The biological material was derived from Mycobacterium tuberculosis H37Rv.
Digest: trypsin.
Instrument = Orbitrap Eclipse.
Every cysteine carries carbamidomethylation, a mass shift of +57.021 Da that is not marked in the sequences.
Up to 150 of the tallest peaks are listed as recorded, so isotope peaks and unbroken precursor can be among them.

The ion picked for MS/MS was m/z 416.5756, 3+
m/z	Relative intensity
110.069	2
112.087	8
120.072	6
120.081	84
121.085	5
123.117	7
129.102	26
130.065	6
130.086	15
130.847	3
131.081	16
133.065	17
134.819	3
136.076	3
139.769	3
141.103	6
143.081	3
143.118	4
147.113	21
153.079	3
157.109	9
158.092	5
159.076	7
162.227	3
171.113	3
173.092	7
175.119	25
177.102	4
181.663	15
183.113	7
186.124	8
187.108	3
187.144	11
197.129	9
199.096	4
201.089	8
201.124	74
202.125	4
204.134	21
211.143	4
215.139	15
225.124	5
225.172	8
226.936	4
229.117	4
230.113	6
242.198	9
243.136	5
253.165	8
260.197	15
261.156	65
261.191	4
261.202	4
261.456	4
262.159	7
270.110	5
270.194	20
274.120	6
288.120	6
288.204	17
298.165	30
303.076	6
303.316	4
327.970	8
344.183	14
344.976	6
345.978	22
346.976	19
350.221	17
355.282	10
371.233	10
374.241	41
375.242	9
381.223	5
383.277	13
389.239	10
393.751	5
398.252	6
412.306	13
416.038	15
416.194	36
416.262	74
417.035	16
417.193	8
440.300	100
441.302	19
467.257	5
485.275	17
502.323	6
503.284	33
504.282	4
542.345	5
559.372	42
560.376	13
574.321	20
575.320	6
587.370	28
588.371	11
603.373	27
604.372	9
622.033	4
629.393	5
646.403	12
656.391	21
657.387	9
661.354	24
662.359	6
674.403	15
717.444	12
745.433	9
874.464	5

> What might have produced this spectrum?
RLIGFSAELGGK
ID confidence: 0.99

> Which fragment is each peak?
147.113: y1
204.134: y2
261.156: y3
131.081: y3 2+
374.241: y4
503.284: y5
574.321: y6
661.354: y7
270.194: b2
383.277: b3
440.300: b4
587.370: b5
674.403: b6
745.433: b7
129.102: y1-H2O
130.086: y1-NH3
186.124: y2-H2O
187.108: y2-NH3
485.275: y5-H2O
253.165: b2-NH3
656.391: b6-H2O
242.198: a2
355.282: a3
412.306: a4
559.372: a5
646.403: a6
717.444: a7
143.118: int(IG-CO)
159.076: int(SA)
171.113: int(IG)
173.092: int(AE-CO)
201.089: int(AE)
215.139: int(EL-CO)
225.124: int(EL-H2O)
243.136: int(EL)
270.110: int(SAE-H2O)
288.120: int(SAE)
112.087: Imm-R-NH3
120.081: Imm-F
121.085: Imm-F isotope
375.242: y4 isotope
441.302: b4 isotope
560.376: a5 isotope
575.320: y6 isotope
588.371: b5 isotope
662.359: y7 isotope

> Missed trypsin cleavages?
1: after R1.

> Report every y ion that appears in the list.
y1, y2, y3, y4, y5, y6 and y7.

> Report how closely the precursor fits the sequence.
The calculated m/z equals 416.5751; accordingly, the error equals +1.3 ppm.